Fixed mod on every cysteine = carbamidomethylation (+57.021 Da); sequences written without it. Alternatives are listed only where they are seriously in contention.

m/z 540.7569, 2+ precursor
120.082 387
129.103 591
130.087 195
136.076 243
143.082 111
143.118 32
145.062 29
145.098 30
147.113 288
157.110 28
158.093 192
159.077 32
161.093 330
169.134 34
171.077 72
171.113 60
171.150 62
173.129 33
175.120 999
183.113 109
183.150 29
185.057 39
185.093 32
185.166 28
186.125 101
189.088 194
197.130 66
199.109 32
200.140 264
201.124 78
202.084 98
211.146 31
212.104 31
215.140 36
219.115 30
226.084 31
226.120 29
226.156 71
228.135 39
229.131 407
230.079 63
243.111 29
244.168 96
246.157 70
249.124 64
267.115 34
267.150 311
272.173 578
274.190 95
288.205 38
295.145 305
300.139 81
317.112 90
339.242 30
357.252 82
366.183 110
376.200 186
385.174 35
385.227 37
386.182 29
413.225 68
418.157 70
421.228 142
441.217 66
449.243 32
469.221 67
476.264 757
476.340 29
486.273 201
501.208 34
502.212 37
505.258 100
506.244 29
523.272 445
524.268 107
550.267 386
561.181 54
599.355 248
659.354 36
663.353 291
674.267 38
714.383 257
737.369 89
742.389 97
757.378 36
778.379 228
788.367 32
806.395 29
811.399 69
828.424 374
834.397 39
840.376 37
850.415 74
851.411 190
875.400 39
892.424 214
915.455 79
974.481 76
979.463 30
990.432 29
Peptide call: TSNDLEM[Oxidation]VR - 99%
Modifications: oxidation on M7; Molecular formula: C42H73N13O18S; Mass error: +7.0 ppm; Intensity explained: 35%; Order taken from the database: none
Fragment annotation: y1 at 175.120 | y2 at 274.190 | y3 at 421.228 | y4 at 550.267 | y5 at 663.353 | y6 at 778.379 | y7 at 892.424 | y8 at 979.463 | b2 at 189.088 | b4 at 418.157 | y1-H2O at 157.110 | y1-NH3 at 158.093 | y4-CH4SO at 486.273 | y5-CH4SO at 599.355 | y6-CH4SO at 714.383 | y7-CH4SO at 828.424 | y7-NH3 at 875.400 | y8-CH4SO at 915.455 | b2-H2O at 171.077 | a2 at 161.093 | SND internal at 317.112

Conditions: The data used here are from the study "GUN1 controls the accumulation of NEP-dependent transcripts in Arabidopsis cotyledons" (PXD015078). The sample derives from Arabidopsis thaliana. Digestion was done with trypsin. Spectra from Q Exactive.